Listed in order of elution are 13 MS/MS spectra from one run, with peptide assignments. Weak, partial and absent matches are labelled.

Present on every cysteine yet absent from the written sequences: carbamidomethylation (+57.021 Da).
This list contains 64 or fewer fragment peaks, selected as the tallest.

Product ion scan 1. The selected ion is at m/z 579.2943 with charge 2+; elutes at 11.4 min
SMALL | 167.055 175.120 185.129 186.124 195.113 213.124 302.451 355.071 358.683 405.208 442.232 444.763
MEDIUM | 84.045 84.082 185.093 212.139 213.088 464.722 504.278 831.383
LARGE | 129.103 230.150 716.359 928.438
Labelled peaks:
175.120	y1
716.359	y5
358.683	y5^2
831.383	y6
928.438	y7
464.722	y7^2
230.150	b2
442.232	b4
212.139	b2-H2O
213.124	b2-NH3
185.093	int. PD-CO
213.088	int. PD
84.082	imm(K-NH3)
Sequences that fit:
1. KTPDWFAHR - very weak, 30%
Measured neutral mass: 1156.574 Da

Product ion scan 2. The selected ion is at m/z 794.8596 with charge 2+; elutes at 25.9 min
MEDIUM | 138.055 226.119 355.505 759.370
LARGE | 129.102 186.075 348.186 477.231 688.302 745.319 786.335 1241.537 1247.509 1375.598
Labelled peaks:
348.186	y3
477.231	y4
1247.509	y10
1375.598	y11
688.302	y11^2
745.319	y12^2
1241.537	b10
129.102	y1-H2O
786.335	precursor-NH3^2
Sequences that fit:
1. VNKDDEEFIESNK with a sodium ion in place of a proton (+21.982 Da) (unlocalised) - weak, 40%
Measured neutral mass: 1587.705 Da

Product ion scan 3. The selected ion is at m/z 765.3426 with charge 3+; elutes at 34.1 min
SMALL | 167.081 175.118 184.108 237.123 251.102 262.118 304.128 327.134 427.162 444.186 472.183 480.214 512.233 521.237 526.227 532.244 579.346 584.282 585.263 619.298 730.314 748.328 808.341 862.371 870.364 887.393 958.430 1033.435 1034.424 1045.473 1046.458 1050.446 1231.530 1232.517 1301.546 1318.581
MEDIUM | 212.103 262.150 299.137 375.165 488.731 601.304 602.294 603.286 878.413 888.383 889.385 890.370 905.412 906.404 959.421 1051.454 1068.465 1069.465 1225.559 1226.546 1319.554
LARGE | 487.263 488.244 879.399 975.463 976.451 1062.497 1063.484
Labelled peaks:
175.118	y1
262.150	y2
488.244	y4
602.294	y5
879.399	y7
976.451	y8
488.731	y8^2
1063.484	y9
532.244	y9^2
1226.546	y10
262.118	b2
905.412	b8
1068.465	b9
1231.530	b10
1318.581	b11
584.282	y5-H2O
585.263	y5-NH3
748.328	y6-NH3
862.371	y7-NH3
958.430	y8-H2O
959.421	y8-NH3
480.214	y8-NH3^2
1045.473	y9-H2O
1046.458	y9-NH3
730.314	b6-NH3
887.393	b8-H2O
888.383	b8-NH3
1050.446	b9-H2O
1051.454	b9-NH3
526.227	b9-NH3^2
1301.546	b11-NH3
184.108	int. PN-CO
212.103	int. PN
251.102	int. YS
299.137	int. SPN
327.134	int. YY
375.165	int. PNY
889.385	b8-NH3+i
Sequences that fit:
1. FNKNNEGTYYSPNYNPQ(+0.98)SR - moderate, 70%
2. FNKNNEGTYYSPNYN(+0.98)PQSR - very weak, 25%
The peaks do not settle the modification site.
Measured neutral mass: 2293.006 Da

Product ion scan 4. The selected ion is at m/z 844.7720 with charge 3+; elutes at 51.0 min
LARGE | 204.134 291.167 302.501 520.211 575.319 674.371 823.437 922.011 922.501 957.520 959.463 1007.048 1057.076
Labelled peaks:
204.134	y2
291.167	y3
922.011	y18^2
957.520	y19^2
1007.048	y20^2
520.211	b5
823.437	precursor-CH4SO^3
Sequences that fit:
1. GSEM(+15.99)VVAGKLQ(+0.98)DRGPDVLTATVSGK - weak, 45%
Measured neutral mass: 2531.294 Da

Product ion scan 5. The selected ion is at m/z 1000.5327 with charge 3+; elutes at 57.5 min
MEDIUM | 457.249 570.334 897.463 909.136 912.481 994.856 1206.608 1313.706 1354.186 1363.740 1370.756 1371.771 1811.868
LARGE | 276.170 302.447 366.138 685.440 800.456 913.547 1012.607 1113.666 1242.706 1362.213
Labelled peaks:
685.440	y6
800.456	y7
913.547	y8
1012.607	y9
1113.666	y10
1242.706	y11
1371.771	y12
1206.608	y21^2
1313.706	y23^2
1362.213	y24^2
276.170	b2
1370.756	b12
457.249	b4-NH3
570.334	b5-NH3
912.481	b8-H2O
Sequences that fit:
1. FKPTLSQQQKSPEQQ(+0.98)ETVLDGNLIIR at M+1 - weak, 55%
2. FKPTLSQQQKSPEQ(+0.98)QETVLDGNLIIR at M+1 - very weak, 30%
Measured neutral mass: 2998.576 Da (M+1 peak)

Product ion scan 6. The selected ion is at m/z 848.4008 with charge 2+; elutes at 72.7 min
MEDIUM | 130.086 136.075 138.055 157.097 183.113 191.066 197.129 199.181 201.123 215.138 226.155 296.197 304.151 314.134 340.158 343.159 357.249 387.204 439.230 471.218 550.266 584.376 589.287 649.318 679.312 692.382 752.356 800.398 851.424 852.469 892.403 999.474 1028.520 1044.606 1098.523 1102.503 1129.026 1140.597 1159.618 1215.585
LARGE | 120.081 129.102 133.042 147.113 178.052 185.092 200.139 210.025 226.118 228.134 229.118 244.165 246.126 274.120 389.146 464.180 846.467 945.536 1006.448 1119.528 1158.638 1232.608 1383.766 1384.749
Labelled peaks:
191.066	y2
304.151	y3
464.180	y4
228.134	b2
471.218	b4
1006.448	b8
1119.528	b9
1232.608	b10
1102.503	b9-NH3
1215.585	b10-NH3
200.139	a2
387.204	int. LLC
389.146	int. CLD
133.042	imm(C(cam))
136.075	imm(Y)
Sequences that fit:
1. NLNEKDYELLCLDG - very strong, 99%
Chemical formula: C72H114N18O27S; Calculated monoisotopic mass: 1694.7822 Da; Cleavages seen: 7 of 13; Measured neutral mass: 1694.787 Da

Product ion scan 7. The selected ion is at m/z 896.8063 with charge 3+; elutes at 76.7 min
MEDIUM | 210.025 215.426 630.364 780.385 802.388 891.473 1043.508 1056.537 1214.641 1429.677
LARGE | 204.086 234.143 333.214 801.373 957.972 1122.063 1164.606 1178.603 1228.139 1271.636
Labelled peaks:
234.143	y2
333.214	y3
630.364	y11^2
801.373	b7
1043.508	b9
1429.677	b13
957.972	b17^2
1122.063	b20^2
1178.603	b21^2
1228.139	b22^2
1271.636	b23^2
1056.537	b19-NH3^2
Sequences that fit:
1. IREEGTDLEVTAN(+0.98)RISEITNIVSK - strong, 90%
Chemical formula: C113H194N32O43; Calculated monoisotopic mass: 2687.3978 Da; Cleavages seen: 8 of 23; Measured neutral mass: 2687.397 Da

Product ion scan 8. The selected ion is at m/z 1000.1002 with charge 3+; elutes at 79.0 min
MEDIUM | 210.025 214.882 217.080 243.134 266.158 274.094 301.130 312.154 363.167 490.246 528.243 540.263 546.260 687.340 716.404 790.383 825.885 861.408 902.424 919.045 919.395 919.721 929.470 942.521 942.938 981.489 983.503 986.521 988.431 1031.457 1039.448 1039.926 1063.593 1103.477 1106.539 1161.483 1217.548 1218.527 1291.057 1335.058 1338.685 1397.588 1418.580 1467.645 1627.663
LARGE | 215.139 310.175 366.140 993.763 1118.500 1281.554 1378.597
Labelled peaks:
310.175	y2
540.263	y4
687.340	y5
902.424	y7
1031.457	y8
1118.500	y9
1281.554	y10
1467.645	y12
1627.663	y13
1039.926	y17^2
1161.483	y19^2
1335.058	y22^2
1378.597	y23^2
919.395	y23^3
243.134	b2
312.154	b3-H2O
546.260	b5-H2O
215.139	a2
217.080	int. SE
363.167	int. NTF
Sequences that fit:
1. ELSSFIDKGQELCADYSENTFTEYK and an aluminium ion in place of three protons (+23.958 Da), position not fixed by the fragments - strong, 90%
Measured neutral mass: 2997.279 Da

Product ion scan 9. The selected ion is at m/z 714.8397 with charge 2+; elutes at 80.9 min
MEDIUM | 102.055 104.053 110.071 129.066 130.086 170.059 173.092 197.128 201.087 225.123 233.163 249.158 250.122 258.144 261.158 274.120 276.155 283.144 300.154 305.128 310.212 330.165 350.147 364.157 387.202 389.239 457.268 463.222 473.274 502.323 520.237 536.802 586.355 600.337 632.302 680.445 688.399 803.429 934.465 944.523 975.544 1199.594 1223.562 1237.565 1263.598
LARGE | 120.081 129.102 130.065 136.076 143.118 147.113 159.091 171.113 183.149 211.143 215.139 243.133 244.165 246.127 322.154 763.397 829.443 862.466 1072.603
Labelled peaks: -
Sequences that fit: none found
Measured neutral mass: 1427.665 Da

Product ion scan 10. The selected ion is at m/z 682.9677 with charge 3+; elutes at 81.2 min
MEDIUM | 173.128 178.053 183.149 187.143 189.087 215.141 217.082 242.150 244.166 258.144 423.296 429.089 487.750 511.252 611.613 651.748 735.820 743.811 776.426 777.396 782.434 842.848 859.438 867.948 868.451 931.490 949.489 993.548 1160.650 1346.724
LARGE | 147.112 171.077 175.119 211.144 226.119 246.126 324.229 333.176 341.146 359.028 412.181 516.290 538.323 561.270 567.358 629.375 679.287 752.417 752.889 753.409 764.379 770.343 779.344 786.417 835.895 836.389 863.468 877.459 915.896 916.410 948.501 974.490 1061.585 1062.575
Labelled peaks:
147.112	y1
333.176	y3
561.270	y5
859.438	y8
679.287	y12^2
735.820	y13^2
779.344	y14^2
835.895	y15^2
915.896	y16^2
217.082	b2
258.144	y2-H2O
770.343	y14-H2O^2
189.087	a2
Sequences that fit:
1. TDCLSLPSFENAIPMGEK with a calcium ion in place of two protons (+37.947 Da); the site is not settled - strong, 90%
Measured neutral mass: 2045.881 Da

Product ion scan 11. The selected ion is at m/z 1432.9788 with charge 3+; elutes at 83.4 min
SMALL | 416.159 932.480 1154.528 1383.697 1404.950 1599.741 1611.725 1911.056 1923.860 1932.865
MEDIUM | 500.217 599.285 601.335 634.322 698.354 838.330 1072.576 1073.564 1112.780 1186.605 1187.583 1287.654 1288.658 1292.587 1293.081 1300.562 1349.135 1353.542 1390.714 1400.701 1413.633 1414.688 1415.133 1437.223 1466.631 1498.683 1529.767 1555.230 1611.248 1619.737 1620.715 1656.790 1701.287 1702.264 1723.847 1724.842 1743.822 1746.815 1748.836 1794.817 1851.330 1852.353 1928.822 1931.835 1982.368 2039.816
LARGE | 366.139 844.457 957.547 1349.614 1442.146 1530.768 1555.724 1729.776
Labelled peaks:
634.322	y5
844.457	y7
957.547	y8
1072.576	y9
1186.605	y10
1287.654	y11
1530.768	y13
1746.815	y15
1292.587	y21^2
1349.135	y22^2
1442.146	y24^2
1498.683	y25^2
1555.230	y26^2
1619.737	y27^2
1701.287	y28^2
1729.776	y29^2
1851.330	y31^2
838.330	b7
1300.562	b11
1413.633	b12
1611.248	y27-NH3^2
500.217	int. PICE
599.285	int. PICEV
698.354	int. PICEVV
1288.658	y11+i
1293.081	y21^2+i
1555.724	y26^2+i
Sequences that fit:
1. AVYTCNEGYQ(+0.98)LLGEINYRECDTDGWTNDIPICEVVK at M+1 - strong, 85%
Chemical formula: C185H279N47O65S3; Calculated monoisotopic mass: 4294.9133 Da; Cleavages seen: 17 of 35; Measured neutral mass: 4295.915 Da (M+1 peak)

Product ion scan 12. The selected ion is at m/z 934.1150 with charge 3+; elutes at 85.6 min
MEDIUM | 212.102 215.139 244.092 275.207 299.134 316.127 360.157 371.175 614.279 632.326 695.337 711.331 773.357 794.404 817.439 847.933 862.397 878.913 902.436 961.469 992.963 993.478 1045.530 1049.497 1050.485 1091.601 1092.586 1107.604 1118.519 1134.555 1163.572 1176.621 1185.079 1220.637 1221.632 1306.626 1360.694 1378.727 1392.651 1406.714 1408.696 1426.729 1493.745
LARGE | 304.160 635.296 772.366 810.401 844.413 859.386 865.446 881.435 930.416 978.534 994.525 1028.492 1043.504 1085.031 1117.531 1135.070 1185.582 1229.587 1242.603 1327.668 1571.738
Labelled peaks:
304.160	y2
635.296	y5
772.366	y6
859.386	y7
930.416	y8
1043.504	y9
1229.587	y10
1392.651	y11
992.963	y17^2
1028.492	y18^2
1085.031	y19^2
1134.555	y20^2
1185.079	y21^2
1242.603	y22^2
1306.626	y23^2
1408.696	b14
1571.738	b15
299.134	b3-H2O
614.279	b6-H2O
1049.497	b10-NH3
1185.582	y21^2+i
Sequences that fit:
1. STQDTVIALDALSAYWIASHTTEER + a sodium ion in place of a proton (+21.982 Da) (site open) - strong, 90%
Measured neutral mass: 2799.323 Da

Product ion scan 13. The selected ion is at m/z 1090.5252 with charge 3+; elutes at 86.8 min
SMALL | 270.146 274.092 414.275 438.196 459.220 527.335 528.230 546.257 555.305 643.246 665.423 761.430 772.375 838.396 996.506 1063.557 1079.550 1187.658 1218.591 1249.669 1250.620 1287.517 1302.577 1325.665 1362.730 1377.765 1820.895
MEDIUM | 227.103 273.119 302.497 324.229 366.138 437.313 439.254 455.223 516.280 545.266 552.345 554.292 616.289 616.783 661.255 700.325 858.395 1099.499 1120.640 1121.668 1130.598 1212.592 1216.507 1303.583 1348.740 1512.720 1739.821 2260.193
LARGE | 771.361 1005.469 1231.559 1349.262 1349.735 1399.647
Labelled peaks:
545.266	y5
771.361	y7
858.395	y8
1005.469	y9
1231.559	y11
616.289	y11^2
1302.577	y12
1399.647	y13
700.325	y13^2
1512.720	y14
661.255	b7
1099.499	b11
1212.592	b12
1325.665	b13
643.246	b7-H2O
1739.821	b17-H2O
227.103	int. PE
439.254	int. PVEL
665.423	int. PVELIL
Sequences that fit:
1. GWSGDSAPVELILSDETLPAPEFSPEPESGR - strong, 90%
Chemical formula: C144H217N35O52; Calculated monoisotopic mass: 3268.5412 Da; Cleavages seen: 12 of 30; Measured neutral mass: 3268.554 Da

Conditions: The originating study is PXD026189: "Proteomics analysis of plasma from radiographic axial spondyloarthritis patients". The specimen is from Homo sapiens. The sample: material: depleted plasma; treatment: adalimumab; clinical group: axial spondyloarthritis, responder. The protease here was trypsin. The instrument was Q Exactive HF.